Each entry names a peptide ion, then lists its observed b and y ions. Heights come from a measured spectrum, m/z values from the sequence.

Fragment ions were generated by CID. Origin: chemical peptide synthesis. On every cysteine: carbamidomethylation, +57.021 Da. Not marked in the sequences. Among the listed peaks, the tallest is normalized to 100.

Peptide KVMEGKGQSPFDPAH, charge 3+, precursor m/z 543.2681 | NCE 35
(156.077, 10) = y1
(227.114, 3) = y2
(228.171, 4) = b2
(324.167, 60) = y3
(342.161, 11) = y6²⁺
(359.211, 4) = b3
(385.677, 3) = y7²⁺
(429.729, 2) = b8²⁺
(439.194, 4) = y4
(473.245, 4) = b9²⁺
(488.254, 7) = b4
(521.771, 4) = b10²⁺
(570.775, 11) = y11²⁺
(586.262, 5) = y5
(635.297, 14) = y12²⁺
(652.819, 100) = b12²⁺
(673.370, 5) = b6
(683.315, 25) = y6
(700.817, 53) = y13²⁺
(701.345, 60) = b13²⁺
(730.392, 3) = b7
(736.864, 42) = b14²⁺
(750.351, 96) = y14²⁺
(770.347, 9) = y7
(858.450, 3) = b8
(945.482, 6) = b9
(955.427, 5) = y9

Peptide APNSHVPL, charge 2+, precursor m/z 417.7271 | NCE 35
(132.102, 7) = y1
(169.097, 4) = b2
(229.155, 97) = y2
(303.653, 5) = b6²⁺
(328.223, 10) = y3
(333.682, 4) = y6²⁺
(352.180, 23) = b7²⁺
(382.208, 60) = y7²⁺
(465.282, 1) = y4
(507.231, 7) = b5
(552.314, 4) = y5
(606.299, 100) = b6
(666.357, 12) = y6
(703.352, 4) = b7
(763.410, 1) = y7

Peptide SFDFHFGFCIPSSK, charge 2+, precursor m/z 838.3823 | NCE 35
(321.177, 7) = y3
(350.135, 13) = b3
(418.230, 98) = y4
(419.680, 21) = b7²⁺
(497.203, 3) = b4
(531.314, 11) = y5
(573.229, 2) = b9²⁺
(590.284, 22) = y10²⁺
(634.262, 37) = b5
(663.819, 59) = y11²⁺
(691.344, 21) = y6
(721.814, 38) = b12²⁺
(765.330, 3) = b13²⁺
(781.330, 57) = b6
(794.866, 6) = y13²⁺
(895.434, 98) = y8
(985.420, 21) = b8
(1042.503, 100) = y9
(1145.451, 20) = b9
(1179.562, 36) = y10
(1258.535, 97) = b10
(1326.630, 4) = y11
(1355.588, 3) = b11
(1441.657, 3) = y12
(1442.620, 7) = b12
(1529.652, 3) = b13

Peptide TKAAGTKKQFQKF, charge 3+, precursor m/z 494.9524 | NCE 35
(166.086, 2) = y1
(230.150, 11) = b2
(294.181, 3) = y2
(301.187, 4) = b3
(372.224, 2) = b4
(393.745, 2) = b8²⁺
(413.235, 4) = y6²⁺
(457.775, 2) = b9²⁺
(477.282, 2) = y7²⁺
(531.309, 1) = b10²⁺
(556.317, 11) = y9²⁺
(569.308, 2) = y4
(591.835, 19) = y10²⁺
(595.338, 6) = b11²⁺
(627.354, 100) = y11²⁺
(658.388, 2) = b7
(659.385, 9) = b12²⁺
(691.401, 3) = y12²⁺
(697.367, 3) = y5
(825.462, 2) = y6

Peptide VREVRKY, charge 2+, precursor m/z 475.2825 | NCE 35
(182.081, 18) = y1
(256.177, 3) = b2
(310.176, 2) = y2
(320.698, 7) = b5²⁺
(385.219, 100) = b3
(425.748, 1) = y6²⁺
(466.277, 100) = y3
(484.288, 1) = b4
(565.346, 6) = y4
(640.389, 2) = b5
(694.388, 5) = y5
(768.484, 12) = b6

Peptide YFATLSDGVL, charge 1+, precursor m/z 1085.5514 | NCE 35
(596.308, 5) = b5
(704.383, 4) = y7
(798.367, 11) = b7
(855.388, 9) = b8
(954.457, 100) = b9

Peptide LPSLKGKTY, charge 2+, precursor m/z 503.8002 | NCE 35
(182.081, 12) = y1
(211.144, 4) = b2
(283.129, 7) = y2
(298.176, 2) = b3
(298.692, 2) = b6²⁺
(355.216, 2) = y6²⁺
(362.739, 2) = b7²⁺
(398.732, 13) = y7²⁺
(411.224, 3) = y3
(413.263, 27) = b8²⁺
(447.258, 100) = y8²⁺
(468.245, 9) = y4
(539.355, 4) = b5
(596.340, 5) = y5
(709.424, 4) = y6
(724.472, 11) = b7
(796.456, 13) = y7
(825.519, 6) = b8
(893.509, 6) = y8

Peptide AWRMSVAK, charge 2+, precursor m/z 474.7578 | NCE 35
(147.113, 12) = y1
(202.629, 2) = y4²⁺
(218.150, 14) = y2
(258.124, 4) = b2
(317.218, 4) = y3
(346.200, 4) = y6²⁺
(366.187, 3) = b6²⁺
(401.705, 2) = b7²⁺
(404.250, 26) = y4
(414.225, 5) = b3
(439.239, 11) = y7²⁺
(535.291, 9) = y5
(545.265, 3) = b4
(632.297, 9) = b5
(691.392, 7) = y6
(731.366, 44) = b6
(802.403, 100) = b7

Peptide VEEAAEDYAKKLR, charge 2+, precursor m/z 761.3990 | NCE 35
(288.203, 18) = y2
(500.235, 6) = b5
(544.393, 1) = y4
(553.754, 2) = b10²⁺
(615.430, 23) = y5
(617.801, 15) = b11²⁺
(629.278, 3) = b6
(647.344, 7) = y11²⁺
(711.865, 2) = y12²⁺
(744.305, 42) = b7
(778.493, 14) = y6
(907.368, 100) = b8
(1022.563, 8) = y8
(1234.595, 7) = b11
(1347.679, 7) = b12